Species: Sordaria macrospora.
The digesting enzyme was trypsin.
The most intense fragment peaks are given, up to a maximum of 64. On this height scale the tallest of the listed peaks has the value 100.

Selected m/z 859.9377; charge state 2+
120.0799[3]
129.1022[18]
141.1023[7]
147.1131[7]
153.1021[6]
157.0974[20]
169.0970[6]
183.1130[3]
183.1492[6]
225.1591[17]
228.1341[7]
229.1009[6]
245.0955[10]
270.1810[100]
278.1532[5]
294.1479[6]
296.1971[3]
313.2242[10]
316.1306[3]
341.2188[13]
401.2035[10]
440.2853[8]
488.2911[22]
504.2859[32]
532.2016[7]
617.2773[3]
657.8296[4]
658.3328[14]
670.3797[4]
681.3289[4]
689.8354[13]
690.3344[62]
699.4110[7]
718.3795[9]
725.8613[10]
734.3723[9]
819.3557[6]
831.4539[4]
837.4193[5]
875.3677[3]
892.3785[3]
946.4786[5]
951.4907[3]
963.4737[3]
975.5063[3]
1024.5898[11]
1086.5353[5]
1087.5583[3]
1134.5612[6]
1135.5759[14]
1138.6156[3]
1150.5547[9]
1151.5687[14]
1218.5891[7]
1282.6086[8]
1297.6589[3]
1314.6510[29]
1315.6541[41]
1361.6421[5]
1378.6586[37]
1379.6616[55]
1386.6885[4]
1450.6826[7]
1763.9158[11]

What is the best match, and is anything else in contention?
GVLAPM[+15.9949]STDITEPLMK 98%

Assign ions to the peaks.
a2	129.1022
y1	147.1131
b2	157.0974
b3	270.1810
y2	278.1532
a4	313.2242
APM[+15.9949] internal	316.1306
b4	341.2188
y4	488.2911
y12-CH4SO^2+	657.8296
y12-NH3^2+	681.3289
y12^2+	689.8354
y6	718.3795
y7	831.4539
y8	946.4786
y10	1134.5612
y12-NH3	1361.6421
y12	1378.6586
y12 isotope	1379.6616

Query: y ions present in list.
y1, y2, y4, y6, y7, y8, y10 and y12.

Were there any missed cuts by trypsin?
No, none.

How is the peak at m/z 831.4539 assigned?
The peak at m/z 831.4539 belongs to y7, i.e. the last 7 residues (ITEPLMK), charge 1+.